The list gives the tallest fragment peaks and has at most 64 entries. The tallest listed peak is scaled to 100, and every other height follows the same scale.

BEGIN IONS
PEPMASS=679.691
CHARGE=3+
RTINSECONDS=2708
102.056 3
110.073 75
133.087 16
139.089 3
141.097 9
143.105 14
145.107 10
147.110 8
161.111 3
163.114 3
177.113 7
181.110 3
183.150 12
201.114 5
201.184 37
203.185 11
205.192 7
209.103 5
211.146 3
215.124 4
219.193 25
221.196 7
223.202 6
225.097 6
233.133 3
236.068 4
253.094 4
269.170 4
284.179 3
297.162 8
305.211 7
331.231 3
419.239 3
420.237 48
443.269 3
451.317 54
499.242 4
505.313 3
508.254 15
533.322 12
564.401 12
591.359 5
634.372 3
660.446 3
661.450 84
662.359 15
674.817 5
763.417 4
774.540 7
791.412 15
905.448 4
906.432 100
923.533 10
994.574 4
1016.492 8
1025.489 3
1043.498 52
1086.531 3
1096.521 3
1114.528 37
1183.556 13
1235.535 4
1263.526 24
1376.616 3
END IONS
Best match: (+304.21)-DLEEDHAC(+45.99)IPIK(+304.21), probability 99%
Modifications: an iTRAQ 8-plex tag on the N-terminus, methylthio (MMTS) blocking on C8 and an iTRAQ 8-plex tag on K12 | Monoisotopic mass: 2036.0532 Da | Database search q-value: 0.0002 | From protein: Elongation factor 2 (EEF2, P13639) | Position in protein: 560-571 | Taxon: Homo sapiens | Order taken from the database: none
Marked peaks: b5 = 906.432, y3 = 661.450, imm. H = 110.073, y1 = 451.317, b6 = 1043.498, b1 = 420.237, b7 = 1114.528, b8 = 1263.526, b3 = 662.359, b4 = 791.412, b2 = 533.322, y2 = 564.401, y5 = 923.533, tag ion = 305.211, y4 = 774.540, internal DH-CO = 225.097, internal HA = 209.103, a8 = 1235.535, internal DH = 253.094, y6 = 994.574, a4 = 763.417, b6-H2O = 1025.489, internal HA-CO = 181.110, a7 = 1086.531, imm. E = 102.056, b9 = 1376.616, b7-H2O = 1096.521, y3 2+ = 331.231, a3 = 634.372

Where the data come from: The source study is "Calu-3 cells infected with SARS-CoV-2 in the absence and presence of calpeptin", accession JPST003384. The sample comes from Homo sapiens. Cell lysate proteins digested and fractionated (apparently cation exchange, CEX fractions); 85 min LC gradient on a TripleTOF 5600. Proteins were digested with trypsin. Mass spectrometer used: TripleTOF 5600.